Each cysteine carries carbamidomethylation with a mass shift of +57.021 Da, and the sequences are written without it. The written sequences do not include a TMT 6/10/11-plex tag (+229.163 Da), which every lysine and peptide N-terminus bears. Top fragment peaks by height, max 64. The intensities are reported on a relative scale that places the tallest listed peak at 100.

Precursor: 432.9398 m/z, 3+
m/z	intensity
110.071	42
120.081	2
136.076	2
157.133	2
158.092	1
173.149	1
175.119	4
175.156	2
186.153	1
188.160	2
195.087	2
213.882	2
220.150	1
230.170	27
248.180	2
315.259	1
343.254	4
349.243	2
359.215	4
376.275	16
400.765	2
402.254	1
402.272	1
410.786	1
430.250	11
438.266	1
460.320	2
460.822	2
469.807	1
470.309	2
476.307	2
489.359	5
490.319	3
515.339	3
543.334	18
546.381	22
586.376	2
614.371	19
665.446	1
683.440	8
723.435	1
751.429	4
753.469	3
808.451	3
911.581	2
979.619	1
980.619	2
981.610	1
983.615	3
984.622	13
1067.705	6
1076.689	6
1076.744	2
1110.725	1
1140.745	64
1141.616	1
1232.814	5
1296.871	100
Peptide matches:
- Q[+0.9840]ALAHGLK (confidence 0.99)
Calculated monoisotopic mass: 1295.7967 Da
Backbone bonds with an ion: 7 of 7
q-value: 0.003
Organism: Homo sapiens
Neutral mass: 1295.798 Da
Stretches of unproven order: none
Peaks accounted for:
mz,ion
376.275,y1
489.359,y2
546.381,y3
683.440,y4
469.807,y7++
359.215,b1
430.250,b2
543.334,b3
614.371,b4
751.429,b5
808.451,b6
402.254,a2
515.339,a3
586.376,a4
723.435,a5
110.071,imm H
230.170,intact tag

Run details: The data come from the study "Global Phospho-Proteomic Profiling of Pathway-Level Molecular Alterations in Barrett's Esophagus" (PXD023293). The sample originates from Homo sapiens. Conditions of this sample: material: esophageal biopsy; multiplexed: Barrett's esophagus, paired adjacent normal and non-Barrett's control biopsies. Peptides were generated by digestion with trypsin. The measurements were made on Q Exactive HF-X. Note that fragments of known charge are reported as if singly charged.